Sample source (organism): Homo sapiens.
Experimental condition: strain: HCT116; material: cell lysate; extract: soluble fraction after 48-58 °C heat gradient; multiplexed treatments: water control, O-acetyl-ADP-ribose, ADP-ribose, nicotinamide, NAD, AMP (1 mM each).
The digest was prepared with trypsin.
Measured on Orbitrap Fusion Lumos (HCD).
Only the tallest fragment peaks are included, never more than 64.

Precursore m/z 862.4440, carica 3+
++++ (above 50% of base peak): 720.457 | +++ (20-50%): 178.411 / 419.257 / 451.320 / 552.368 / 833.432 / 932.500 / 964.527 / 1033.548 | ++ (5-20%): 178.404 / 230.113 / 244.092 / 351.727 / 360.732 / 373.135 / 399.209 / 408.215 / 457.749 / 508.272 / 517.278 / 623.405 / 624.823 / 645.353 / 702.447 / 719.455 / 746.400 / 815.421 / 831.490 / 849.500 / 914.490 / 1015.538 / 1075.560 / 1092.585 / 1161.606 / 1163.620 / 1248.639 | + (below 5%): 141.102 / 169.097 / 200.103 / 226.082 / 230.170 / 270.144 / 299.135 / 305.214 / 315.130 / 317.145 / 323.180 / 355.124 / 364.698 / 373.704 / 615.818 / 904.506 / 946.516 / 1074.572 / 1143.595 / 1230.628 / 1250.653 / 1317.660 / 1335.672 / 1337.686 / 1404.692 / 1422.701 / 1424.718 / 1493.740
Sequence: (+304.21)-NPETSVTQSSSAQDEPATK(+304.21) (99%)
Formula: C95[13C]14H179N25[15N]4O42
Calculated monoisotopic mass: 2584.3113 Da
Share of listed intensity explained: 80%
Backbone bonds with an ion: 17 of 18
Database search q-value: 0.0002
Precursor neutral mass: 2584.310 Da
Residues the ladder does not order: P2-E3
Assigned peaks: 141.102 [int PA-CO]; 169.097 [int PA]; 200.103 [int AQ]; 230.113 [int TQ]; 244.092 [int QD]; 270.144 [int PAT]; 299.135 [int TQS-H2O]; 305.214 [whole tag]; 315.130 [int AQD]; 317.145 [int TQS]; 351.727 [y4-H2O++]; 355.124 [int QDE-H2O]; 360.732 [y4++]; 373.135 [int QDE]; 419.257 [b1]; 451.320 [y1]; 552.368 [y2]; 623.405 [y3]; 645.353 [b3]; 702.447 [y4-H2O]; 720.457 [y4]; 746.400 [b4]; 815.421 [b5-H2O]; 831.490 [y5-H2O]; 833.432 [b5]; 849.500 [y5]; 904.506 [a6]; 914.490 [b6-H2O]; 932.500 [b6]; 946.516 [y6-H2O]; 964.527 [y6]; 1015.538 [b7-H2O]; 1033.548 [b7]; 1074.572 [y7-H2O]; 1075.560 [y7-NH3]; 1092.585 [y7]; 1143.595 [b8-H2O]; 1161.606 [b8]; 1163.620 [y8]; 1230.628 [b9-H2O]; 1248.639 [b9]; 1250.653 [y9]; 1317.660 [b10-H2O]; 1335.672 [b10]; 1337.686 [y10]; 1404.692 [b11-H2O]; 1422.701 [b11]; 1424.718 [y11]; 1493.740 [b12]